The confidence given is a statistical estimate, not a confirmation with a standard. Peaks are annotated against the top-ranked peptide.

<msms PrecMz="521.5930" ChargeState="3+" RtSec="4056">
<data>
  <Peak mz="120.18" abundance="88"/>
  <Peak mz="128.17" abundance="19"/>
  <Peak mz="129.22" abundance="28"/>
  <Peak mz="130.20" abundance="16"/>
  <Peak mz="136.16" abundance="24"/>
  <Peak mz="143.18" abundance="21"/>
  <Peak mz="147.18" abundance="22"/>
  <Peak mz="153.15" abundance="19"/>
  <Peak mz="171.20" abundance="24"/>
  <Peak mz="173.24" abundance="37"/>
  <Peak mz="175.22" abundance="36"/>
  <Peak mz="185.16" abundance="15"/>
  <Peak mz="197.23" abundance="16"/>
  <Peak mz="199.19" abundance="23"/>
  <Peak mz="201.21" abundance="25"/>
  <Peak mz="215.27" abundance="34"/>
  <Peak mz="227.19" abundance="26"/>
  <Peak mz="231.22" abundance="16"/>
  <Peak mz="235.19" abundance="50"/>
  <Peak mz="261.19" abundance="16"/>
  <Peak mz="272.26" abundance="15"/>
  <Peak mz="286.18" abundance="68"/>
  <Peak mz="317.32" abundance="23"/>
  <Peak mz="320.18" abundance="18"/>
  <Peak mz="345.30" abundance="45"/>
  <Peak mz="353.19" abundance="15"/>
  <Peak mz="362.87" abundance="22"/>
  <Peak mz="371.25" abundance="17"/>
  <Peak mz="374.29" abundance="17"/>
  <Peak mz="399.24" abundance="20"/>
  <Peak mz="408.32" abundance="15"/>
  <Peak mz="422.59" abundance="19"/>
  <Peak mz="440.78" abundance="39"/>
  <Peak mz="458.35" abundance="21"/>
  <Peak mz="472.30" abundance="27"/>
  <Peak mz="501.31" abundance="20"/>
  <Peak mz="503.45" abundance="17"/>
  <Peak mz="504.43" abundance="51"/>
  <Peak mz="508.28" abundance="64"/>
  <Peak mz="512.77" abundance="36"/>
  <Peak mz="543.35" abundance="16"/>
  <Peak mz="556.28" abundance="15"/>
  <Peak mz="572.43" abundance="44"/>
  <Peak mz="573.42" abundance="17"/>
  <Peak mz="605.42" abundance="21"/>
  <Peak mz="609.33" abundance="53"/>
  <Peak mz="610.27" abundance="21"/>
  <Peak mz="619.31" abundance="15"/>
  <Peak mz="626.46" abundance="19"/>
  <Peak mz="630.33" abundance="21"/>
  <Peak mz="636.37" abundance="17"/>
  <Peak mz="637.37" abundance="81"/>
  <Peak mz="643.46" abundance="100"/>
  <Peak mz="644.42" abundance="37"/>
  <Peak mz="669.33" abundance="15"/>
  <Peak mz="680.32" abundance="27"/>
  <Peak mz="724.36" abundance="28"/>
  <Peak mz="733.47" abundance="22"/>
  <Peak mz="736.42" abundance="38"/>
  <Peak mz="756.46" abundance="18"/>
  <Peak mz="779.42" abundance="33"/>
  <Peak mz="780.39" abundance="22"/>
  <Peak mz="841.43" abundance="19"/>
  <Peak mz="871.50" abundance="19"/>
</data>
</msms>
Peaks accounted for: Imm-F (120.18); y5 (637.37); y4 (508.28); b5 (609.33); y3 (345.30); y6 (736.42); y3^2 (173.24); y1 (175.22); b6 (680.32); b2 (171.20); Imm-Y (136.16); b5 M+1 (610.27); a2 (143.18); b2-18 (153.15)
Best match: LGYM[Oxidation]QAFVEYGIR [confident]
Modified residues: oxidation on M4
Molecular formula: C72H107N17O20S
Theoretical neutral mass: 1561.7599 Da
Precursor error: -1.7 ppm
Explained intensity: 31%
Backbone bonds with an ion: 8 of 12
Neutral mass: 1561.757 Da

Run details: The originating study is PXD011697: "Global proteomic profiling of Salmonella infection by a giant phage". Sample conditions: organism: Salmonella enterica serovar Typhimurium; material: cells; medium: M9CA medium with glucose. Proteolysis was carried out with trypsin. Run on Orbitrap Fusion Lumos. MS2 resolution: low (0.5 m/z tolerance).